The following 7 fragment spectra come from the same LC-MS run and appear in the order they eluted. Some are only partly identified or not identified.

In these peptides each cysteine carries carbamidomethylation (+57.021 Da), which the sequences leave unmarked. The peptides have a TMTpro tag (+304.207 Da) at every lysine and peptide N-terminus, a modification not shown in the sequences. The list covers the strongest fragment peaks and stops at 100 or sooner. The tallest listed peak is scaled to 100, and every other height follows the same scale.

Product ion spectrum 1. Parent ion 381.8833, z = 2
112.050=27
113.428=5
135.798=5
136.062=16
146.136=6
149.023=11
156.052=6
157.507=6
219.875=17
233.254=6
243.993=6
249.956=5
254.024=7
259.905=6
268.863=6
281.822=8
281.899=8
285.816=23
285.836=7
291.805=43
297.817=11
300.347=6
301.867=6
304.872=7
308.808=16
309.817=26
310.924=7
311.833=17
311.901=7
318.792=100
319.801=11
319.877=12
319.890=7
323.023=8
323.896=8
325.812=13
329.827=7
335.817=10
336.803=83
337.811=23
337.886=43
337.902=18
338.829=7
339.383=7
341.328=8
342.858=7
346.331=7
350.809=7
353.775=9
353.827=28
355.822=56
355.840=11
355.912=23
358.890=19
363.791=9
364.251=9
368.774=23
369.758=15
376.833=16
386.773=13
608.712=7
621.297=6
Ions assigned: -
Potential peptides: no reliable match

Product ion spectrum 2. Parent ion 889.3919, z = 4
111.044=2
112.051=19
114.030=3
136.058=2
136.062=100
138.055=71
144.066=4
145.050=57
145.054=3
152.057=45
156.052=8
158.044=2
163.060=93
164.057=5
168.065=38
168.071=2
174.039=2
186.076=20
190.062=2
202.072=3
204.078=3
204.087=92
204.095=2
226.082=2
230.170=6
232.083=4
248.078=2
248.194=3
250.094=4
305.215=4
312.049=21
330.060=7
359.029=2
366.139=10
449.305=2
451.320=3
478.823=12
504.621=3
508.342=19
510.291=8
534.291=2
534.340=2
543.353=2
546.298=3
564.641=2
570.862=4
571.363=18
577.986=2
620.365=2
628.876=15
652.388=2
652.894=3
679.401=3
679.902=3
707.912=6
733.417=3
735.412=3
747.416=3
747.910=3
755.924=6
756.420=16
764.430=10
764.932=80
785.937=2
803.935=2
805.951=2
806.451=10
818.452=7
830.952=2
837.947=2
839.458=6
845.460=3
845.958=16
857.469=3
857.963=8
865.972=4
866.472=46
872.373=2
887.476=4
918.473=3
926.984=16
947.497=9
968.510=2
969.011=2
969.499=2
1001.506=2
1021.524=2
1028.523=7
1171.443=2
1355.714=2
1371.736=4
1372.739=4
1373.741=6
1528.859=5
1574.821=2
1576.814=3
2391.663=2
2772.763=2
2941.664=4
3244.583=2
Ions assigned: -
Potential peptides: no peptide assigned

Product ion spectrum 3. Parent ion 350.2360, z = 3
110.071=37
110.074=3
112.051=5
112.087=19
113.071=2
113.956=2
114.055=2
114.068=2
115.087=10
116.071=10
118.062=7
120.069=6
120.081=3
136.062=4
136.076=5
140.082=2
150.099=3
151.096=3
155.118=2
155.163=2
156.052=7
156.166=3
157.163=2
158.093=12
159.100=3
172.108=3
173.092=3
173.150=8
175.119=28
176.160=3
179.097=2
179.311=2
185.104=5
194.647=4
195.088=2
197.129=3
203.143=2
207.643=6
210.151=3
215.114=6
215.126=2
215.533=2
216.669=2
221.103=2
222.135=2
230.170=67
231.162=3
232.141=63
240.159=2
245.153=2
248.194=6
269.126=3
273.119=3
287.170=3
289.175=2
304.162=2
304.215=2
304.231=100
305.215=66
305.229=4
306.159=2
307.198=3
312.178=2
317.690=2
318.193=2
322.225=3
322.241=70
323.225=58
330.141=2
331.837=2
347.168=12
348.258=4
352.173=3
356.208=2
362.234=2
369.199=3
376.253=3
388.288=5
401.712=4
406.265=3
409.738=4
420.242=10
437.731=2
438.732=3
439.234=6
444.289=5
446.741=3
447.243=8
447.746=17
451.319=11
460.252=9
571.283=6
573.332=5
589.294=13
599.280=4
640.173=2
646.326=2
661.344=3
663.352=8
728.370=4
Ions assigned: -
Potential peptides: none found

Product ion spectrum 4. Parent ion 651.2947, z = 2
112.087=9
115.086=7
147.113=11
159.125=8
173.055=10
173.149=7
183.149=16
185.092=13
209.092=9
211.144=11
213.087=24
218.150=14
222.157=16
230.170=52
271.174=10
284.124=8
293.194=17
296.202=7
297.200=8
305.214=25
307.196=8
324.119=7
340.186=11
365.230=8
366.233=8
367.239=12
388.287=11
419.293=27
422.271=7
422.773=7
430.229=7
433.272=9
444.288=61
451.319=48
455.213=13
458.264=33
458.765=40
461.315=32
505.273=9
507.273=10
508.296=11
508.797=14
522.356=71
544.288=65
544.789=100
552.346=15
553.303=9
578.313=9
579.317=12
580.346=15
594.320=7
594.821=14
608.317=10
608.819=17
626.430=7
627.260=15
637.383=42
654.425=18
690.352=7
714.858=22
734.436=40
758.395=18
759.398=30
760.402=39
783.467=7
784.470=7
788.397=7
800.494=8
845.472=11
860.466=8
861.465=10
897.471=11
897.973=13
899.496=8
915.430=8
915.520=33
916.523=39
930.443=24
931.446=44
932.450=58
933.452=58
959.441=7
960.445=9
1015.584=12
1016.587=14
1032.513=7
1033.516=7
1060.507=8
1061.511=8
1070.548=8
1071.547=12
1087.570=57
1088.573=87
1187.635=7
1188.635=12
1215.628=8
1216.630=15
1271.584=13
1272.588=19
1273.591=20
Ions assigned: -
Potential peptides: no reliable match

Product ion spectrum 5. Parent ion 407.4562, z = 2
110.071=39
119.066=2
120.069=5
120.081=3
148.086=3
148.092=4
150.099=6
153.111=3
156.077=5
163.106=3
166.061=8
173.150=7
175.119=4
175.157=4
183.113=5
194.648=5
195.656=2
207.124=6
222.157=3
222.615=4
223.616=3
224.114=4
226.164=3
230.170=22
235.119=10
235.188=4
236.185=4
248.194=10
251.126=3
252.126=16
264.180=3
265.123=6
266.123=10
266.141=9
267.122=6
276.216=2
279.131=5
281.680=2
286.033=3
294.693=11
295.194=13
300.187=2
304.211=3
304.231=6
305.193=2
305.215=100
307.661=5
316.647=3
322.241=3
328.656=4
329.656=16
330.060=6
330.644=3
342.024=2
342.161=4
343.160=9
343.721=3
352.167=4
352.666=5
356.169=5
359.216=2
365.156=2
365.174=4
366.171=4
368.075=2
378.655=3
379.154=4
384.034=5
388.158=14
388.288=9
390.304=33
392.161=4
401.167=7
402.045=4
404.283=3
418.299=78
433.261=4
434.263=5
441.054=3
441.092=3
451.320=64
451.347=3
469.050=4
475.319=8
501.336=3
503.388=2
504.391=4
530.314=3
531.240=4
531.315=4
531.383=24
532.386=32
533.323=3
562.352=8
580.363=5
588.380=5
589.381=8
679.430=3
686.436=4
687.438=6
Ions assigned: -
Potential peptides: not identified

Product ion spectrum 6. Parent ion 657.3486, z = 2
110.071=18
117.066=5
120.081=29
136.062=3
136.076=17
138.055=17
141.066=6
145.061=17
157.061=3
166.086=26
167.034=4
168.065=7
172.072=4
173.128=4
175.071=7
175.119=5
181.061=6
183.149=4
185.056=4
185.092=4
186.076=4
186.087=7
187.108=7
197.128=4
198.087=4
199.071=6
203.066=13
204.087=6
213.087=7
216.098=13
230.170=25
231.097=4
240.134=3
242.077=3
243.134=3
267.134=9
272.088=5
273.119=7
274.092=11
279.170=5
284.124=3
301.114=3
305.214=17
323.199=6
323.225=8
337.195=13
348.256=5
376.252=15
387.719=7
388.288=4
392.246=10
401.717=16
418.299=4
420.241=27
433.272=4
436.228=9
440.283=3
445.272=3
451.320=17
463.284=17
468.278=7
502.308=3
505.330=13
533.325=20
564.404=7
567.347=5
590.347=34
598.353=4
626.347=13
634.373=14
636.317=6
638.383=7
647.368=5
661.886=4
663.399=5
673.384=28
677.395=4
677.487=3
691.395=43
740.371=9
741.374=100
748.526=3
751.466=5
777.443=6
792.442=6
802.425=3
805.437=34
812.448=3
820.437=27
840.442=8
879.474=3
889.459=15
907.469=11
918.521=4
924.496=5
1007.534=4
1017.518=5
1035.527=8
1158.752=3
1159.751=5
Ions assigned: -
Potential peptides: none found

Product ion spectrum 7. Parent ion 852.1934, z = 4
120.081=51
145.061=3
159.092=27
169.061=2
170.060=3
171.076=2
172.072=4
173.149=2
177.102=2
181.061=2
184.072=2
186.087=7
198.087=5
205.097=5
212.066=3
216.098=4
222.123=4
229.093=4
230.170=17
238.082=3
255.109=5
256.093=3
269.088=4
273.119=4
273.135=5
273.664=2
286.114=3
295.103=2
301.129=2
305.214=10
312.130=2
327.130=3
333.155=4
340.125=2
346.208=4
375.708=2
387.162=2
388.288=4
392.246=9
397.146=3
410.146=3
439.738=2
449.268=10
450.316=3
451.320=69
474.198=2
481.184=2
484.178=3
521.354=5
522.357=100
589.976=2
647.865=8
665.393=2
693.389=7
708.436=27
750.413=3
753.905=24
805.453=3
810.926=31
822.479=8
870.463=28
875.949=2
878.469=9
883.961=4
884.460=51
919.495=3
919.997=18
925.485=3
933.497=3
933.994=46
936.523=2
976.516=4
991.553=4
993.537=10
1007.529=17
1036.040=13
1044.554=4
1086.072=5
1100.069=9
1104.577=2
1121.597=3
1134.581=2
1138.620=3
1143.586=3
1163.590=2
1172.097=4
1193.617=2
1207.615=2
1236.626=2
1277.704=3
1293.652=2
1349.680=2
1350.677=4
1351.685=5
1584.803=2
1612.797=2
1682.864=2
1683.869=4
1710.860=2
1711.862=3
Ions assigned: -
Potential peptides: unassigned

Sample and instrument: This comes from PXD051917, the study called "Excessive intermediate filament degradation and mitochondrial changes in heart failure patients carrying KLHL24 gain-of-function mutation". The biological material was derived from Homo sapiens. Enzymatic digestion was performed using trypsin. MS/MS on Orbitrap Exploris 480, fragmentation by HCD.